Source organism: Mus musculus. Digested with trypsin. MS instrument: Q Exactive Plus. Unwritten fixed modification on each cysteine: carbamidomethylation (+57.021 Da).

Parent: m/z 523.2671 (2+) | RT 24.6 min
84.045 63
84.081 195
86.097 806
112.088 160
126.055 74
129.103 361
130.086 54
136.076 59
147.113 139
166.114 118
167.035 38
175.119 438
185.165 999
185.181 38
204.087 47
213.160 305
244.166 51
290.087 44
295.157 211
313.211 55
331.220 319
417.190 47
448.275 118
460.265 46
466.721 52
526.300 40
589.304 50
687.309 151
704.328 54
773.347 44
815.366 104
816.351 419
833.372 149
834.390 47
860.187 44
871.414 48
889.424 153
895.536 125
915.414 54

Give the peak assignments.
175.119,y1 +R
331.220,y2 +R
460.265,y3 +E
589.304,y4 +E
295.157,y4^2
704.328,y5 +D
833.372,y6 +E
417.190,y6^2
466.721,y7^2 +V
213.160,b2 +LV
871.414,b7
313.211,y2-H2O
687.309,y5-NH3
815.366,y6-H2O
816.351,y6-NH3
915.414,y7-NH3
185.165,a2
84.045,immonium E-H2O
86.097,immonium L/I
112.088,immonium R-NH3

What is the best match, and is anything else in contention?
1. LVEDEERR (confidence 99%)

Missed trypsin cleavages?
Yes, 1: after R7.

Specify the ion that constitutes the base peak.
m/z 185.165 is assigned as a2, that is, the first 2 residues (LV), charge 1+, minus CO.

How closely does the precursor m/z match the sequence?
With a calculated m/z of 523.2673, the error comes to -0.3 ppm.

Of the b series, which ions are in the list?
b2 and b7.